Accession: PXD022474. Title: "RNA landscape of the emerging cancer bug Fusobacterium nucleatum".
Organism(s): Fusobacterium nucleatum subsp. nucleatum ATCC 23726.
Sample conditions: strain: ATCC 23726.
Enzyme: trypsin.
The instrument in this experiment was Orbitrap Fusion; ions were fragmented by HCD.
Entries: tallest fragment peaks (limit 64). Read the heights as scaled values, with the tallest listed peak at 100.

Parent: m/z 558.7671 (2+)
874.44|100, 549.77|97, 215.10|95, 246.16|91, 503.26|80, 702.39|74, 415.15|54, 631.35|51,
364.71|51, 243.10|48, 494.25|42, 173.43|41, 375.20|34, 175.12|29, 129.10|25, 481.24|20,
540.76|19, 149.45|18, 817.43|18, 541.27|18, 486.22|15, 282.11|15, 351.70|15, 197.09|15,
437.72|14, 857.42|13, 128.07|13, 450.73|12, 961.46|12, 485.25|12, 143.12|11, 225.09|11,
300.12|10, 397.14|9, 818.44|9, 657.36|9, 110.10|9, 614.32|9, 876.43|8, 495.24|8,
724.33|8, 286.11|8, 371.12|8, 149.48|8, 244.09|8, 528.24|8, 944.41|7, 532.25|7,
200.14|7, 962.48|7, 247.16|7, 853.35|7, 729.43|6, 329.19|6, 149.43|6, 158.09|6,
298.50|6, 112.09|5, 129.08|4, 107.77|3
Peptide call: (+26)-ESGDAKQEAR [0.90]
Mods: an acetaldehyde adduct on the N-terminus
Calculated mass: 1115.5207 Da
Mass error: -1.0 ppm
Intensity explained: 69%
Bond coverage: 9 of 9
From protein: Bacterial extracellular solute-binding protein, family 7 (HMPREF0397_0438, D5RB53)
Taxon: Fusobacterium nucleatum
Neutral mass: 1115.520 Da
Ion assignments:
874.44  y8
549.77  parent-H2O 2+
215.10  a2
246.16  y2
503.26  y4
702.39  y6
415.15  b4
631.35  y5
243.10  b2
375.20  y3
175.12  y1
481.24  y9 2+
817.43  y7
282.11  b3-H2O
351.70  y6 2+
437.72  y8 2+
857.42  y8-NH3
128.07  a1
485.25  y4-H2O
225.09  b2-H2O
300.12  b3
397.14  b4-H2O
614.32  y5-NH3
724.33  b7-H2O
244.09  GDA internal
200.14  AK internal
158.09  y1-NH3
112.09  immonium R-NH3